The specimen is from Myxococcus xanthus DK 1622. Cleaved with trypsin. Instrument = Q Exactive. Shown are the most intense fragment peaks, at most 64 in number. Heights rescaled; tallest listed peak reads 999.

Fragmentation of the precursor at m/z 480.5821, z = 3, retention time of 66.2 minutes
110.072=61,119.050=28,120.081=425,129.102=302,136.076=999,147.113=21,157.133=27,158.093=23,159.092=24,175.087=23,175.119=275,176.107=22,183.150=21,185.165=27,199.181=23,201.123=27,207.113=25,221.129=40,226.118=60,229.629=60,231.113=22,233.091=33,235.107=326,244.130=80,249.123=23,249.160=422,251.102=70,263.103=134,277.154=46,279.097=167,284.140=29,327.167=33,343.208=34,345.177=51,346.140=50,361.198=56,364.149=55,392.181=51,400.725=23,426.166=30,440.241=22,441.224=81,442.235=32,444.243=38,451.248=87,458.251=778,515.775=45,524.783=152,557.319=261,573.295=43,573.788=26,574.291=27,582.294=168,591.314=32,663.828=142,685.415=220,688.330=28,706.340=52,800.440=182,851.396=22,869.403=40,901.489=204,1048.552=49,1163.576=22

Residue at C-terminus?
R, that is, arginine.

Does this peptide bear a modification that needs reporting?
No, nothing to report.

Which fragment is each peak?
175.119 → y1+ +R
361.198 → y2+ +W
458.251 → y3+ +P
229.629 → y3++
557.319 → y4+ +V
685.415 → y5+ +K
343.208 → y5++
800.440 → y6+ +D
400.725 → y6++
901.489 → y7+ +T
451.248 → y7++
1048.552 → y8+ +F
524.783 → y8++
1163.576 → y9+ +D
582.294 → y9++
663.828 → y10++ +Y
277.154 → b2+ +LY
392.181 → b3+ +D
158.093 → y1-NH3+
440.241 → y3-H2O+
441.224 → y3-NH3+
515.775 → y8-H2O++
573.295 → y9-H2O++
573.788 → y9-NH3++
249.160 → a2+
221.129 → int FT-CO
231.113 → int FT-H2O
235.107 → int DF-CO
244.130 → int DK
249.123 → int FT
251.102 → int YD-CO
263.103 → int DF
279.097 → int YD
284.140 → int PW
327.167 → int TDK-H2O
345.177 → int TDK
346.140 → int DFT-H2O
364.149 → int DFT
426.166 → int YDF
444.243 → int TDKV
120.081 → imm F
136.076 → imm Y
159.092 → imm W
574.291 → y9-NH3++ isotope

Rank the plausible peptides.
  LYDFTDKVPWR - near certain, 99%